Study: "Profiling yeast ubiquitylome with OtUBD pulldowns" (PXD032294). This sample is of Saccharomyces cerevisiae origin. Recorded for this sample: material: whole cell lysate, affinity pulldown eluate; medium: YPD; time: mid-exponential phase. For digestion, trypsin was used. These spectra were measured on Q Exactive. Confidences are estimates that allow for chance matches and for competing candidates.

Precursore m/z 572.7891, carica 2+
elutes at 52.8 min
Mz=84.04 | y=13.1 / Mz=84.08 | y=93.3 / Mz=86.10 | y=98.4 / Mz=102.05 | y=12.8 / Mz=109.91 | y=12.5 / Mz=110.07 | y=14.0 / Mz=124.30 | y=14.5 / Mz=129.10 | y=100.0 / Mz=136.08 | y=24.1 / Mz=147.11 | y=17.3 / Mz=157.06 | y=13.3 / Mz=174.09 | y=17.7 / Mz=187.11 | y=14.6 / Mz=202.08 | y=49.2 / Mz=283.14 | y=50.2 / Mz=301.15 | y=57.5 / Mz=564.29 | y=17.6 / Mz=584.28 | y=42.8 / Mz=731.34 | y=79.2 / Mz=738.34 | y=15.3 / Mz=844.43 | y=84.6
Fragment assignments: 147.11 y1 +K, 584.28 y5, 731.34 y6 +F, 844.43 y7 +L, 202.08 b2 +NS, 301.15 b3 +V, 129.10 y1-H2O, 283.14 b3-H2O, 174.09 a2, 187.11 int(SV), 84.04 Imm-Q-NH3, 84.08 Imm-K-NH3, 86.10 Imm-L/I, 110.07 Imm-H
Call: NSVLFGQHDK (prob. 99%)
PTMs: none; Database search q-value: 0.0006; From protein: 2-(3-amino-3-carboxypropyl)histidine synthase subunit 2 (DPH2, P32461)